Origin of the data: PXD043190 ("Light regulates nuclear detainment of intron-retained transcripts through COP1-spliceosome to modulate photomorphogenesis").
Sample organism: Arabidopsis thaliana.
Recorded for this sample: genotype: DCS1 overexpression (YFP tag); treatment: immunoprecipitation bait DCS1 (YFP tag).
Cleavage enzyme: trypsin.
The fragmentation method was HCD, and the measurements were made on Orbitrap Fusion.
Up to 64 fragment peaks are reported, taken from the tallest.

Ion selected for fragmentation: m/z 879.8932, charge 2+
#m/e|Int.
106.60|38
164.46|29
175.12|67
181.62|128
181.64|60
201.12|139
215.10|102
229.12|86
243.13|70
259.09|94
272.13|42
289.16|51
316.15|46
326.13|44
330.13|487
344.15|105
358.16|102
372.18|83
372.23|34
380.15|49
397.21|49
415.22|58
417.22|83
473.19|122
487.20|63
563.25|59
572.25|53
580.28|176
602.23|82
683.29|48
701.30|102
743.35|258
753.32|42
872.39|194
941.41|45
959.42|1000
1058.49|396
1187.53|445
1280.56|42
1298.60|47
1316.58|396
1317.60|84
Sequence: VDDLEEVSEYYQNR (confidence 0.99)
PTMs: none; Formula: C75H111N19O30; Precursor error: -1.5 ppm; Cleavages seen: 12 of 13; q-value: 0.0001; Observed mass: 1757.772 Da; Termini: one end was not made by the enzyme; Stretches of unproven order: V1-D2
Marked peaks: y1 +R (175.12), y2 +N (289.16), y3 +Q (417.22), y4 +Y (580.28), y5 +Y (743.35), y6 +E (872.39), y7 +S (959.42), y8 +V (1058.49), y9 +E (1187.53), y10 +E (1316.58), b2 +VD (215.10), b3 +D (330.13), b5 +LE (572.25), b6 +E (701.30), y2-NH3 (272.13), y4-NH3 (563.25), y7-H2O (941.41), b6-H2O (683.29), internal DL-CO (201.12), internal DL (229.12), internal LE (243.13), internal EE (259.09), internal EVS (316.15), internal DDL (344.15), internal DLE (358.16), internal LEE (372.18), internal SEY (380.15), internal DDLE (473.19), internal DLEE (487.20)